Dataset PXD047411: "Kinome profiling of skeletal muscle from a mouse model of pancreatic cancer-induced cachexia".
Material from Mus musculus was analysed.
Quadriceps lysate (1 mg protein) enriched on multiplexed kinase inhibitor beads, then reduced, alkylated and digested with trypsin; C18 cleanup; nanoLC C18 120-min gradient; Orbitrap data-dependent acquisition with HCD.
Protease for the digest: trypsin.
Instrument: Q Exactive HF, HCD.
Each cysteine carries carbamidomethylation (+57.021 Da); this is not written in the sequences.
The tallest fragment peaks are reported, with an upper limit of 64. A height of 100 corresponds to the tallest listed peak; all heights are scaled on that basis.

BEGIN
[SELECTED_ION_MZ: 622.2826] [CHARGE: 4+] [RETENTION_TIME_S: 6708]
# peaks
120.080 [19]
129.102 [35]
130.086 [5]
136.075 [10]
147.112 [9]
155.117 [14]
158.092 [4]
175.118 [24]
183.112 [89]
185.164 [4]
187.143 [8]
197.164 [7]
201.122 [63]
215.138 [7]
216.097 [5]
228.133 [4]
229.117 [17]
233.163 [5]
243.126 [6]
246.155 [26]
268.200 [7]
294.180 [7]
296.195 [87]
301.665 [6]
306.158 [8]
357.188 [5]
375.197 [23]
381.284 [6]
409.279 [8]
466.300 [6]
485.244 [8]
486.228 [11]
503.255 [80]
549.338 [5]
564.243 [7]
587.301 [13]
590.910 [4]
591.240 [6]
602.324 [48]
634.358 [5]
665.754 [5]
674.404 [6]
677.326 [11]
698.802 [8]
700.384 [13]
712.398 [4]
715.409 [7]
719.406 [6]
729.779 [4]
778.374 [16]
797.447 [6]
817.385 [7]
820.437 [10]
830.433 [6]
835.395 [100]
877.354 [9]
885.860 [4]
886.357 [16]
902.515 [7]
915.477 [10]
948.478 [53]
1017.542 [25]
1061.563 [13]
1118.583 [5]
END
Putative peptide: KLETDISQIQGEM(+15.99)EDIVQEAR with a calcium ion in place of two protons (+37.947 Da) (unlocalised) (90%)
Observed mass: 2485.101 Da
Explained peaks: {"y1-NH3": 158.092, "y1": 175.118, "y4-H2O 2+": 243.126, "y2": 246.155, "y5 2+": 301.665, "y3-H2O": 357.188, "y3": 375.197, "y4-H2O": 485.244, "y4-NH3": 486.228, "y4": 503.255, "b5": 587.301, "y5": 602.324, "b6": 700.384, "y6": 715.409, "y7": 830.433, "b8": 915.477}